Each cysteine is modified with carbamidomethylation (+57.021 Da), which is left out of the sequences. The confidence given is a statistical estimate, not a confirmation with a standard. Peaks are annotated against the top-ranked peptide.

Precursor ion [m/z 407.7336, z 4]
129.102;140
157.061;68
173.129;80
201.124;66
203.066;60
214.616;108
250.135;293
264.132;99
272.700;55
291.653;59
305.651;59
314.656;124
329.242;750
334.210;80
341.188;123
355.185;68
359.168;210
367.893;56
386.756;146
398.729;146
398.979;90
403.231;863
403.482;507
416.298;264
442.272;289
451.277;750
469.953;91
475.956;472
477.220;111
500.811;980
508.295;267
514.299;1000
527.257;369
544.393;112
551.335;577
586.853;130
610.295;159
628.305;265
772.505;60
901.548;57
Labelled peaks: [(416.298, "y3 +KLR"), (544.393, "y4 +K"), (272.700, "y4(2+)"), (329.242, "y5(2+) +L"), (772.505, "y6 +D"), (386.756, "y6(2+)"), (901.548, "y7 +E"), (451.277, "y7(2+)"), (500.811, "y8(2+) +V"), (334.210, "y8(3+)"), (551.335, "y9(2+) +T"), (367.893, "y9(3+)"), (586.853, "y10(2+) +A"), (475.956, "y12(3+) +RP"), (514.299, "y13(3+) +D"), (203.066, "b2 +SD"), (359.168, "b3 +R"), (527.257, "b5 +PA"), (264.132, "b5(2+)"), (628.305, "b6 +T"), (314.656, "b6(2+)"), (442.272, "y7-H2O(2+)"), (610.295, "b6-H2O"), (305.651, "b6-H2O(2+)"), (355.185, "b7-H2O(2+)"), (477.220, "b9-H2O(2+)"), (403.231, "prec-H2O(4+)"), (403.482, "prec-NH3(4+)"), (173.129, "TV-CO internal"), (201.124, "TV internal")]
Potential peptides: {"SDRPATVEDLKKLR": "99%"}
Molecular formula: C69H122N22O23
Monoisotopic mass: 1626.9053 Da
Matched intensity: 86%
Measured neutral mass: 1626.905 Da

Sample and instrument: Experimental condition: run type: standard. The experiment used HCD for fragmentation. Sample: chemically synthesised peptides.